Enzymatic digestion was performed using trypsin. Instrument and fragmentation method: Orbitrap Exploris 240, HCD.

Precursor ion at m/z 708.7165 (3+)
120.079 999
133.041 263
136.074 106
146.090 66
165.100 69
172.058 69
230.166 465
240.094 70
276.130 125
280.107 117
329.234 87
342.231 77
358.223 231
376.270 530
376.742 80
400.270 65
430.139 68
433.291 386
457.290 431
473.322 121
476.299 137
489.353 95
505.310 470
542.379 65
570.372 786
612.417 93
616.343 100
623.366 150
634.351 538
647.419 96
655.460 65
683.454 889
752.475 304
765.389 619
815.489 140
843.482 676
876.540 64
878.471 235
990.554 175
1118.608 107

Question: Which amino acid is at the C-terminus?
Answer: Lysine, symbol K.

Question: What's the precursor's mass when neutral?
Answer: 2123.128 Da. Working: subtract the proton mass 1.00728 from the m/z, then multiply by 3.

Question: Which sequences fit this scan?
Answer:
#1 [TMT6plex]-QVLLC[Carbamidomethyl]FQQLMEEK[TMT6plex] - secure

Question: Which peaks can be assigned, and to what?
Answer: 376.270 is y1, 505.310 is y2, 634.351 is y3, 765.389 is y4, 878.471 is y5, 358.223 is b1, 457.290 is b2, 570.372 is b3, 683.454 is b4, 843.482 is b5, 990.554 is b6, 1118.608 is b7, 616.343 is y3-H2O, 542.379 is a3, 655.460 is a4, 815.489 is a5, 276.130 is int(FQ), 120.079 is imm(F), 133.041 is imm(C(cam)), 230.166 is intact tag